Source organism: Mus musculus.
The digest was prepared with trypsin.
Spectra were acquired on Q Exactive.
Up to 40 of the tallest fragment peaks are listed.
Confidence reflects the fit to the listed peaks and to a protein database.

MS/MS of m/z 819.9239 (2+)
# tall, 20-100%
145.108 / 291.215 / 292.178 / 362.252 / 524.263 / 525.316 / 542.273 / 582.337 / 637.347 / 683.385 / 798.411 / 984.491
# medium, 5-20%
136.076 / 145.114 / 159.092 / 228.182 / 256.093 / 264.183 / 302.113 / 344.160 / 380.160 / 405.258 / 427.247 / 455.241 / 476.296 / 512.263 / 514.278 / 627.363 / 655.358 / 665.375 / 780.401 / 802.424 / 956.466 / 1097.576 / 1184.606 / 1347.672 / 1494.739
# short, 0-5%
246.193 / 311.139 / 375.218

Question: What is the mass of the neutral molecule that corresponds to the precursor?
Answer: Computed: 1637.833 Da. Method: (m/z − 1.00728) × 2.

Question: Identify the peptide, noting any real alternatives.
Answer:
* (+144.10)-FYSLWDTGYAK(+144.10) [secure, 99%]

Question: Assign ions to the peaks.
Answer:
  136.076 imm(Y)
  145.108 tag ion
  159.092 imm(W)
  264.183 a1
  291.215 y1
  292.178 b1
  302.113 int WD
  362.252 y2
  427.247 a2
  455.241 b2
  514.278 a3
  524.263 b3-H2O
  525.316 y3
  542.273 b3
  582.337 y4
  627.363 a4
  637.347 b4-H2O
  655.358 b4
  665.375 y5-H2O
  683.385 y5
  780.401 y6-H2O
  798.411 y6
  956.466 b6
  984.491 y7
  1097.576 y8
  1184.606 y9
  1347.672 y10

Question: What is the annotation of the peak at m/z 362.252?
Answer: m/z 362.252 = y2; the last 2 residues (AK), charge 1+.

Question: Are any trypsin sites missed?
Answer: Zero.

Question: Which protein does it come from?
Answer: Dolichyl-diphosphooligosaccharide--protein glycosyltransferase subunit STT3B (Stt3b, Q3TDQ1), residues 381 to 391.